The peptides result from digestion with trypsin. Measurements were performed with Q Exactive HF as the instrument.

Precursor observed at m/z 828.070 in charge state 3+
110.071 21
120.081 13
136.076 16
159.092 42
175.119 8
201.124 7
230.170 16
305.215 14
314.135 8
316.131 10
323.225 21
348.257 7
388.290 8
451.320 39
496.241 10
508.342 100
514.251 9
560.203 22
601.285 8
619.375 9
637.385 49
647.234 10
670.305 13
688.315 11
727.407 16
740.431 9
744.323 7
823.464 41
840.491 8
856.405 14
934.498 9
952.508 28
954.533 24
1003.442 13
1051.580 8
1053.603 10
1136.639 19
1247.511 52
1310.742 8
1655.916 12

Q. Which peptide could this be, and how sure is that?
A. SPESLSSPAM(ox)EDLAVEWEGK(tmtpro)
Probability: 0.98

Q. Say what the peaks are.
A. 159.092 [immonium W] | 201.124 [internal SL] | 305.215 [whole tag] | 314.135 [b3] | 316.131 [internal EW] | 451.320 [y1] | 496.241 [b5-H2O] | 508.342 [y2] | 514.251 [b5] | 560.203 [internal PAM(ox)ED] | 601.285 [b6] | 619.375 [y3-H2O] | 637.385 [y3] | 670.305 [b7-H2O] | 688.315 [b7] | 823.464 [y4] | 856.405 [b9] | 934.498 [y5-H2O] | 952.508 [y5] | 1003.442 [b10] | 1051.580 [y6] | 1247.511 [b12]